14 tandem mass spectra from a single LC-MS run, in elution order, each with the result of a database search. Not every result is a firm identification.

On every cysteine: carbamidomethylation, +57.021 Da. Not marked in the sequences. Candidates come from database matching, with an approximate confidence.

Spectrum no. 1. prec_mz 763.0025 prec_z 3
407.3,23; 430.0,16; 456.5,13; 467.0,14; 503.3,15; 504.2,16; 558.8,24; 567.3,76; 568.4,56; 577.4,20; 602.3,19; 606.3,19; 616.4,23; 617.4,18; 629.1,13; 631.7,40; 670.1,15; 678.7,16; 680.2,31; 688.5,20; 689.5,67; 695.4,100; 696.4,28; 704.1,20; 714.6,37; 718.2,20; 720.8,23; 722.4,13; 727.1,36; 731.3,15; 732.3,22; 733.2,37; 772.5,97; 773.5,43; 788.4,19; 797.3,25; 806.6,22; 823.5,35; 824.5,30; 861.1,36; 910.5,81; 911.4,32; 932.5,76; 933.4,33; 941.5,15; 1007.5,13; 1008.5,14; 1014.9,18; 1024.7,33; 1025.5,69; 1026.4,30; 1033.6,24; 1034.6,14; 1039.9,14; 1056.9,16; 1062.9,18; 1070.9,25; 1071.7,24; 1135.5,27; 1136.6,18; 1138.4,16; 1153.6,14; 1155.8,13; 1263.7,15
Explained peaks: y3 (407.3), y4 (567.3), y5 (695.4), y6 (823.5), y7 (910.5), y8 (1025.5), y9 (1153.6), y9++ (577.4), b5 (616.4), b7 (772.5), b8 (932.5), b8++ (467.0), b9 (1033.6), b11++ (631.7), b12++ (689.5), b13++ (733.2), b15++ (861.1), b18++ (1070.9), y8-NH3 (1008.5), y9-H2O (1135.5), b10-H2O++ (558.8), y17++ or y8-H2O (1007.5), y5 iso1 (696.4), b7 iso1 (773.5), y7 iso1 (911.4), b8 iso1 (933.4), y8 iso1 (1026.4), b9 iso1 (1034.6), y9-H2O iso1 (1136.6)
Candidate: CLRGEGVCTTQN(+0.98)SQQCM(+15.99)LK
Assignment confidence: 75%
Other contenders: CLRGEGVCTTQNSQ(+0.98)QCM(+15.99)LK, 20%; CLRGEGVCTTQNSQQ(+0.98)CM(+15.99)LK, 5%
Protein: Acrosomal vesicle protein 1 (ACRV1, D3K5J6)
Organism: Sus scrofa

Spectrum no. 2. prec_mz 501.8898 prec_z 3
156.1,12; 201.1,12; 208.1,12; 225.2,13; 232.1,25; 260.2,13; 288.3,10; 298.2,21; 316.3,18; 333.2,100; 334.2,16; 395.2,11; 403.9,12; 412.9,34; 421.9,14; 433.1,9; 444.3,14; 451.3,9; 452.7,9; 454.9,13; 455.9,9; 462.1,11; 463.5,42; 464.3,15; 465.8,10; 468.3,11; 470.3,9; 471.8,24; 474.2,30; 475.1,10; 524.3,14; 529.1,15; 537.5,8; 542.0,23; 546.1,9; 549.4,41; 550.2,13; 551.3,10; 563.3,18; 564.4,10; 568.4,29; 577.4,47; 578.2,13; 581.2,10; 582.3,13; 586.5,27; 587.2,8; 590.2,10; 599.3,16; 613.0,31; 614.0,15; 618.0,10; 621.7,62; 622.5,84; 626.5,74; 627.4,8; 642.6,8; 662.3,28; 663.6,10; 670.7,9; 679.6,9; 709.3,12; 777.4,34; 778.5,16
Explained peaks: y2 (333.2), y3 (462.1), y4 (549.4), y5 (662.3), y6 (777.4), y10++ (626.5), y11+++ (463.5), b5 (599.3), b7++ (421.9), b10++ (586.5), b11++ (679.6), b5-H2O (581.2), b10-H2O++ (577.4), a2 (225.2), b3 or b7-H2O++ (412.9), y4 iso1 (550.2), y6 iso1 (778.5)
Candidate: N(+0.98)HCEGKDLSEWK
Assignment confidence: 98%
Other contenders: none close
PTMs: deamidation on N1
Explained intensity: 41%

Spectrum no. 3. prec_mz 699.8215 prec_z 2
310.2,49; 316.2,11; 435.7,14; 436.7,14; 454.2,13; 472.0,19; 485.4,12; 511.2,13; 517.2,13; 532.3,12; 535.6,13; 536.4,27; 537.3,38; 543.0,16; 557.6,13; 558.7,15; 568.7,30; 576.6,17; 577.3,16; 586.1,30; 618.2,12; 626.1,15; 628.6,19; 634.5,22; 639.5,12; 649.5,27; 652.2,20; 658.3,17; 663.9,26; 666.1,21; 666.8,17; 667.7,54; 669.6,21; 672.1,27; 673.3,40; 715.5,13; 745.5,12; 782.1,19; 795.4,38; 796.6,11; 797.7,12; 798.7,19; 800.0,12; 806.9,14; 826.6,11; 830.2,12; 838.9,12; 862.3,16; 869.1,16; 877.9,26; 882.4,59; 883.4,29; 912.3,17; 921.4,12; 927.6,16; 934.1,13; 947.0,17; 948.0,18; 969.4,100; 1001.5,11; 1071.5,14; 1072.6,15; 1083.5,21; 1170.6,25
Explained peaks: y2 (310.2), y4 (537.3), y6 (795.4), y7 (882.4), y8 (969.4), y8++ (485.4), y9 (1083.5), y10 (1170.6), y10++ (586.1), b3 (316.2), b5 (517.2), b8 (862.3), b10-H2O (1071.5), y6 iso1 (796.6), y7 iso1 (883.4)
Candidate: LN(+0.98)SNSSEENLYK
Assignment confidence: 98%
Other contenders: none close
PTMs: deamidation on N2
Explained intensity: 35%

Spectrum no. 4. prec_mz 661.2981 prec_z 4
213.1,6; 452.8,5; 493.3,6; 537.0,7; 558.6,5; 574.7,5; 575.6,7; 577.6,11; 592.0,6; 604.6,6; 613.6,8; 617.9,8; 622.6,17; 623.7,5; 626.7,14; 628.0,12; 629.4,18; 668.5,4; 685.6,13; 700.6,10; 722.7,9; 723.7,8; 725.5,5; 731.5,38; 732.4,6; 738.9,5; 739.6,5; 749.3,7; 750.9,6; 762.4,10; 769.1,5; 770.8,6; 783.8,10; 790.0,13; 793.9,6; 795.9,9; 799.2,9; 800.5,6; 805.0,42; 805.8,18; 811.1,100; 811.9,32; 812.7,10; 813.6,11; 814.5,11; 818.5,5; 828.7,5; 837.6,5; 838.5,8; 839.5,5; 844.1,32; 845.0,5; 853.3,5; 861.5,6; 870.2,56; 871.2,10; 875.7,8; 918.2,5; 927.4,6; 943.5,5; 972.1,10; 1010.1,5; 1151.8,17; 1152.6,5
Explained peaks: y4 (493.3), y10++ (622.6), y11++ (731.5), y13++ (870.2), y14++ (943.5), y14+++ (629.4), y15++ (972.1), y18++ (1151.8), y19+++ (811.1), y20+++ (844.1), b2 (213.1), b8++ (452.8), b13-H2O++ (783.8), b11++ or b6 (700.6)
Candidate: IVKETEGM(+15.99)NYW(+31.99)QGWKNHCEGK
Assignment confidence: 70%
Other contenders: IVKETEGM(+15.99)NYWQGW(+31.99)KNHCEGK, 15%

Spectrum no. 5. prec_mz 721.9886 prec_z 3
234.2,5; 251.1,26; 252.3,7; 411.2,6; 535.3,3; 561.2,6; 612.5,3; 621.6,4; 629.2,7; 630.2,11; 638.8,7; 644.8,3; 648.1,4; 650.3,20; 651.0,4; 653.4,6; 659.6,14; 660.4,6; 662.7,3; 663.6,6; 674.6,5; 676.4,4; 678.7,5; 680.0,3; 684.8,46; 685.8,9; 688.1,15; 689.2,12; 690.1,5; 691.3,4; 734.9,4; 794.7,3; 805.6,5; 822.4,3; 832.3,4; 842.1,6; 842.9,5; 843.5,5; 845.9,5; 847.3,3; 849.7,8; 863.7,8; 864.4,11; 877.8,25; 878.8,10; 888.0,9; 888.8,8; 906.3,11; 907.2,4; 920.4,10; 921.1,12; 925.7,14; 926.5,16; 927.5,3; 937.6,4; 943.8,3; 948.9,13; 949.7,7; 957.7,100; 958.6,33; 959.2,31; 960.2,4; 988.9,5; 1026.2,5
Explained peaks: y10++ (630.2), y14++ (842.1), y15++ (877.8), y16++ (957.7), y17+++ (684.8), b2 (251.1), b3 (411.2), b15++ (920.4), b16+++ (659.6)
Candidate: LHCAGRPLSYW(+31.99)M(+15.99)TGCHLG
Assignment confidence: 65%
Other contenders: LHCAGRPLSYW(+31.99)MTGCH(+15.99)LG, 5%

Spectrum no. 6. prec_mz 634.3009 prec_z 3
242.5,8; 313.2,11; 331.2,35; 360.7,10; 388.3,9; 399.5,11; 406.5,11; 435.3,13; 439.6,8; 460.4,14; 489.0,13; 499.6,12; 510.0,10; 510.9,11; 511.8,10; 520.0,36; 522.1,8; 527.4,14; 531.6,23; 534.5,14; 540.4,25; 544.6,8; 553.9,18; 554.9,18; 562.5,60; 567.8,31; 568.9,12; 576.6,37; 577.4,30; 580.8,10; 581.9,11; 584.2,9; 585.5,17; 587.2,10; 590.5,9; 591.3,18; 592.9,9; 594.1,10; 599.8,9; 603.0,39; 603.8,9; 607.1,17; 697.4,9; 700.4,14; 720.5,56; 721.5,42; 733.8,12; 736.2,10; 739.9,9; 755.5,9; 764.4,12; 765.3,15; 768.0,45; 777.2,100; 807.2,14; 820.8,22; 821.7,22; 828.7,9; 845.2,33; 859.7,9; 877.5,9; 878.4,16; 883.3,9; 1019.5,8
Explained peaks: y5 (720.5), y6 (883.3), y7++ (499.6), y13++ (845.2), b6 (700.4), b9++ (510.0), b10++ (591.3), b13++ (777.2), y2-H2O (331.2), y3-H2O (388.3), b13-H2O++ (768.0), a3 (313.2)
Candidate: IVKETEGM(+15.99)NYWQGW(+15.99)K
Assignment confidence: 85%
Other contenders: none close
PTMs: oxidation on M8 and oxidation on W14
Explained intensity: 30%

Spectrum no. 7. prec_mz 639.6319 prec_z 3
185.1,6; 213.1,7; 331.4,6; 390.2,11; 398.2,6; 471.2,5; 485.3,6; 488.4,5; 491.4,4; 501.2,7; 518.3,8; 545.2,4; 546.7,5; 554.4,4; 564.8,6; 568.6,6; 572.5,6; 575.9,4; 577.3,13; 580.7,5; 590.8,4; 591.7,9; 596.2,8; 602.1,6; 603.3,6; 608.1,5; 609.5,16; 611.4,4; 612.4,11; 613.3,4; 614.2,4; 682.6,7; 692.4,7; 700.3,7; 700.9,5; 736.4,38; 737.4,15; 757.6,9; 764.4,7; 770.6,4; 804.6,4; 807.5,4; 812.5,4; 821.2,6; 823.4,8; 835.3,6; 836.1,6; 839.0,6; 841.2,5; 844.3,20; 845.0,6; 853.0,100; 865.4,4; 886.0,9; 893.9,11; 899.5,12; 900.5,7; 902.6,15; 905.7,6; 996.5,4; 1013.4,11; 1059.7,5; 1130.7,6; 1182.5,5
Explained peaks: y3 (390.2), y4 (518.3), y5 (736.4), y6 (899.5), y7 (1013.4), y8++ (580.7), y9++ (609.5), y13++ (853.0), y14++ (902.6), b2 (213.1), b7 (757.6), b10++ (591.7), b12++ (764.4), b14++ (886.0), b5-NH3 (554.4), a2 (185.1), y13-NH3++ or y13-H2O++ (844.3), y5 iso1 (737.4), y6 iso1 (900.5)
Candidate: IVKETEGM(+15.99)NYW(+31.99)QGWK
Assignment confidence: 90%
Other contenders: none close
PTMs: oxidation on M8 and dioxidation on W11
Explained intensity: 54%

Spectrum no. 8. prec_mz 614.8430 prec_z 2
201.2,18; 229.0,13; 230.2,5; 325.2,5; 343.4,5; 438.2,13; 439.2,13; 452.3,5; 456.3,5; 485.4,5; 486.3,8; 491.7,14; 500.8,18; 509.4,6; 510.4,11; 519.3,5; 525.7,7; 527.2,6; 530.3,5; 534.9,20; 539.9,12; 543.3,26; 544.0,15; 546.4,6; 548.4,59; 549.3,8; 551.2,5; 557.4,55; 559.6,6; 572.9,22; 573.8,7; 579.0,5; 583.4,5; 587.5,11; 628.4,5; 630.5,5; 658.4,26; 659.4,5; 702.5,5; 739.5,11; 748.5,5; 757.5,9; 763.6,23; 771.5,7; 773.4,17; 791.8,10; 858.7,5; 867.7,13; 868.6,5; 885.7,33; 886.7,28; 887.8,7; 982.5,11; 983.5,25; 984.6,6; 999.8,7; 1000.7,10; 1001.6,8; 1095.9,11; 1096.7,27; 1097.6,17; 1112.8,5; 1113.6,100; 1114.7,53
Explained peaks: y2 (229.0), y6 (702.5), y7 (773.4), b3 (343.4), b4 (456.3), b5 (527.2), b6 (628.4), b7 (757.5), b8 (885.7), b9 (1000.7), b10 (1113.6), b10++ (557.4), y5-H2O (583.4), b3-H2O (325.2), b4-H2O (438.2), b4-NH3 (439.2), b5-H2O (509.4), b5-NH3 (510.4), b7-H2O (739.5), b9-NH3 (983.5), b10-NH3 (1096.7), b10-H2O++ (548.4), y9++ or b9++ (500.8), b9-H2O or y9-NH3 (982.5), b9-NH3 iso1 (984.6), b9 iso1 (1001.6), b10-NH3 iso1 (1097.6), b10 iso1 (1114.7)
Candidate: QTIIATEKN(+0.98)IP
Assignment confidence: 99%
Other contenders: none close
PTMs: deamidation on N9
Explained intensity: 60%

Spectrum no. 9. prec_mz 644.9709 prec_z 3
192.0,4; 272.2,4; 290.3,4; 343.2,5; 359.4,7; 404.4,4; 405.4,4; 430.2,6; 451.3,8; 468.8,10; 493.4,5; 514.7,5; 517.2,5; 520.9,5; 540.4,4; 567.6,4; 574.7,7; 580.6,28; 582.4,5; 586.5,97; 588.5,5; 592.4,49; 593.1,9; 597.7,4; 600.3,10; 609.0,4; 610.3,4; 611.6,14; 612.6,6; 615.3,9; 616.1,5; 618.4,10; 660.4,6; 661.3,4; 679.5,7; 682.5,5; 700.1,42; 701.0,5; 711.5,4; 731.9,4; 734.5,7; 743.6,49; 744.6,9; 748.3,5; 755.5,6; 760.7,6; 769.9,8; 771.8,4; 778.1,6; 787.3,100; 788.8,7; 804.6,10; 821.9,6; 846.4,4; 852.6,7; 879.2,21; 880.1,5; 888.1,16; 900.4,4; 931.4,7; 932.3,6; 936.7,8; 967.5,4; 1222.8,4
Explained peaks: y3 (451.3), y4 (580.6), y5 (679.5), y7 (936.7), y7++ (468.8), y14++ (888.1), y14-H2O++ (879.2), y14-H2O+++ (586.5), b3-H2O (359.4)
Candidate: ASW(+31.99)SSLSMDEKVELYR
Assignment confidence: 60%
Other contenders: ASWSSLSM(+31.99)DEKVELYR, 25%

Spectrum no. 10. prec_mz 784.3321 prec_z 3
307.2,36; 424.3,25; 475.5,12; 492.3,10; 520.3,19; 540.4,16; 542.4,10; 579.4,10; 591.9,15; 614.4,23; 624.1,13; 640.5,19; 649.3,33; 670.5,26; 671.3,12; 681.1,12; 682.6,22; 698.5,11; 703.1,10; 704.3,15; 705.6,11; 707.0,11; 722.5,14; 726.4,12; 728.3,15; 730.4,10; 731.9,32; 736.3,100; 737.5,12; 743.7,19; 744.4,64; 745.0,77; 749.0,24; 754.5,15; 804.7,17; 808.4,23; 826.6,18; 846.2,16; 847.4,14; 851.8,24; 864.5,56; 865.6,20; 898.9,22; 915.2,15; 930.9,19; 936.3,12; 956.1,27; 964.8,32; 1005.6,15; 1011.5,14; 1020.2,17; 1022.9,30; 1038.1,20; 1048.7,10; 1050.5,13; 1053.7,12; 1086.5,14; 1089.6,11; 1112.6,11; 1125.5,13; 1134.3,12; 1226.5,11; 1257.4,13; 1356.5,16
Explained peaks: y2 (307.2), y4 (520.3), y5 (649.3), y6 (736.3), y7 (864.5), y8 (1011.5), y9 (1125.5), y17++ (964.8), b3 (424.3), b10 (1112.6), b11 (1226.5), b13++ (744.4), b15++ (851.8), b18++ (1022.9), y13-H2O++ (754.5), b14++ or b7-H2O (808.4), y6 iso1 (737.5), y7 iso1 (865.6)
Candidate: FIYGGCQGN(+0.98)NNNFQSENVCK
Assignment confidence: 45%
Other contenders: FIYGGCQGNN(+0.98)NNFQSENVCK, 40%; FIYGGCQGNNN(+0.98)NFQSENVCK, 10%; FIYGGCQ(+0.98)GNNNNFQSENVCK, 5%

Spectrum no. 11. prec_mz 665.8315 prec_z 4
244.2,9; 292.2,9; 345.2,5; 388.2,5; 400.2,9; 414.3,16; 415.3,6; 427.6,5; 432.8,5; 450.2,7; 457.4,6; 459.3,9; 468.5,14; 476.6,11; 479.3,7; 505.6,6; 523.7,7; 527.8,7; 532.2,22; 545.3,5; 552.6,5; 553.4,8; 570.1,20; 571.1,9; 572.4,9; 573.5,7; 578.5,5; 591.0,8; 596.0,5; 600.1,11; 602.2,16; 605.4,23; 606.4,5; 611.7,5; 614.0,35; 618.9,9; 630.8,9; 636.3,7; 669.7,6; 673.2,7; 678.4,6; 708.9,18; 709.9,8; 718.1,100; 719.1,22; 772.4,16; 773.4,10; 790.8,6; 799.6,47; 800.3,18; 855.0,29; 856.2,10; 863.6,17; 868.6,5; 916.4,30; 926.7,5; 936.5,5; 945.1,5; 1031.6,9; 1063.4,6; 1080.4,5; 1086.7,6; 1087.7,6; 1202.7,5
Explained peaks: y2 (244.2), y5++ (292.2), y11++ (618.9), y12++ (669.7), y13++ (718.1), y14++ (799.6), y15++ (863.6), y16++ (945.1), b4 (400.2), b5 (457.4), b7 (772.4), b9 (1063.4), b9++ (532.2), b10++ (614.0), b16++ (926.7), y4-H2O (450.2), y6-H2O (678.4), y13-H2O++ (708.9), b8++ or y4 (468.5), b7 iso1 (773.4)
Candidate: ARGDGPW(+31.99)YQYPTIDKALIDHSPK
Assignment confidence: 85%
Other contenders: none close
PTMs: dioxidation on W7
Explained intensity: 46%
Protein: NADH dehydrogenase [ubiquinone] 1 beta subcomplex subunit 5, mitochondrial (NDUFB5, A0A8D0U647)
Organism: Sus scrofa

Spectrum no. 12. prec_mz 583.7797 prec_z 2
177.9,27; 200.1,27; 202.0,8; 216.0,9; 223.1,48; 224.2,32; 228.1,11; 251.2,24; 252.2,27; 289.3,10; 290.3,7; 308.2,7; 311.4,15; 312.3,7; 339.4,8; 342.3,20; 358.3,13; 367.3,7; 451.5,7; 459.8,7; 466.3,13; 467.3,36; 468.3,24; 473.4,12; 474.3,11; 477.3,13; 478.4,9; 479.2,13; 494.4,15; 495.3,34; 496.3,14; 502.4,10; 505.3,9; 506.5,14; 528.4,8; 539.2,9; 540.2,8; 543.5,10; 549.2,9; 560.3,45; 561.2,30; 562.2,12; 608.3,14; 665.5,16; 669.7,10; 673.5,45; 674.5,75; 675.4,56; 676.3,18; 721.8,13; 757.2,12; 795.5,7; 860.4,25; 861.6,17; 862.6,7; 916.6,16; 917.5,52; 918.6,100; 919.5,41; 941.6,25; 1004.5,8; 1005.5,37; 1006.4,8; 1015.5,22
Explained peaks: y3 (473.4), y4 (560.3), y5 (673.5), y7 (916.6), y8++ (502.4), b2 (251.2), b3 (308.2), b4 (494.4), a2 (223.1)
Candidate: YSGWISYYK
Assignment confidence: 85%
Other contenders: none close
PTMs: none
Explained intensity: 17%

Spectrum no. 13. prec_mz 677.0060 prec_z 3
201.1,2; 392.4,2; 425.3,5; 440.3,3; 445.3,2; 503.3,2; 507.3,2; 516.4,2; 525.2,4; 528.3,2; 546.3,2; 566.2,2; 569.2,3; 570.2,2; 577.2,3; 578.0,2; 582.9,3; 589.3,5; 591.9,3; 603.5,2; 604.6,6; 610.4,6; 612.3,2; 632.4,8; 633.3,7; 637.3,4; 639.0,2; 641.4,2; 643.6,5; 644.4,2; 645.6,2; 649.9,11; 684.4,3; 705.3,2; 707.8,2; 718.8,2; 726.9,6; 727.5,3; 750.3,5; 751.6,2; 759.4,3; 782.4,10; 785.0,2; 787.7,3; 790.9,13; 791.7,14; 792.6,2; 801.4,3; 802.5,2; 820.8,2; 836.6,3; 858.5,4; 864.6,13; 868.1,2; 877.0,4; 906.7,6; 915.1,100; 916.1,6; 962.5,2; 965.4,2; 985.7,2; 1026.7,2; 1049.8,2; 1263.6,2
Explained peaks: y7++ (425.3), y9++ (525.2), y10++ (589.3), y12++ (726.9), y13++ (790.9), y14++ (864.6), y15++ (915.1), b2 (201.1), b5 (577.2), y6-H2O (684.4)
Candidate: TVTFQQFQEAM(+15.99)KELGQK
Assignment confidence: 90%
Other contenders: none close
PTMs: oxidation on M11
Explained intensity: 46%

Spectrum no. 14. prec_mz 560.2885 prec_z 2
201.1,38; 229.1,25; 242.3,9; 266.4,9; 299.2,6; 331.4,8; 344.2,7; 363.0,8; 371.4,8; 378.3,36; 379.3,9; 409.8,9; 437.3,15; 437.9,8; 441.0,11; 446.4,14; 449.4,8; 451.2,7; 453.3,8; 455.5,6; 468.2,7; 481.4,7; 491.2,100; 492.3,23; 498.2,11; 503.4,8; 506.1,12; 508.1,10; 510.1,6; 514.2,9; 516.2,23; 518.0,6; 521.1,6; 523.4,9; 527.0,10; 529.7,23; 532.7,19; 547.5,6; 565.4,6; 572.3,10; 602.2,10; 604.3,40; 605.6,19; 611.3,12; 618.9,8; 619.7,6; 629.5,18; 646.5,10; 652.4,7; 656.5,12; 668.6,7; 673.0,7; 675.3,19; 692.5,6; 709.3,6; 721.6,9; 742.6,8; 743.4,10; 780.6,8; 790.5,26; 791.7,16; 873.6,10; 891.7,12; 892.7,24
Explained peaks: y3 (378.3), y4 (491.2), y5 (604.3), y6 (675.3), y7 (790.5), y8++ (446.4), b2 (229.1), b5 (516.2), b6 (629.5), b7 (742.6), b5-H2O (498.2), b6-H2O (611.3), a2 (201.1), y3 iso1 (379.3), y4 iso1 (492.3)
Candidate: DLTDAIICAK
Assignment confidence: 99%
Other contenders: none close
PTMs: only the fixed ones
Explained intensity: 46%

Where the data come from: The sample was prepared from Sus scrofa domesticus. SDS protein extraction, SDS-PAGE (4-20%) cut into 20 bands, in-gel digestion, C18 zip-tip cleanup; nanoLC (PepMap C18 50 cm, 90 min gradient) on LTQ Orbitrap Velos, positive DDA top-20 CID. Recorded for this sample: strain: Pietrain; material: ejaculated spermatozoa; health: mature fertile; fraction: gel band 17; extract: SDS extraction, SDS-PAGE in-gel tryptic digest. Protease for the digest: trypsin. Which instrument and fragmentation? LTQ Orbitrap Velos and CID. The fragment scans are low resolution (about ±0.5 m/z).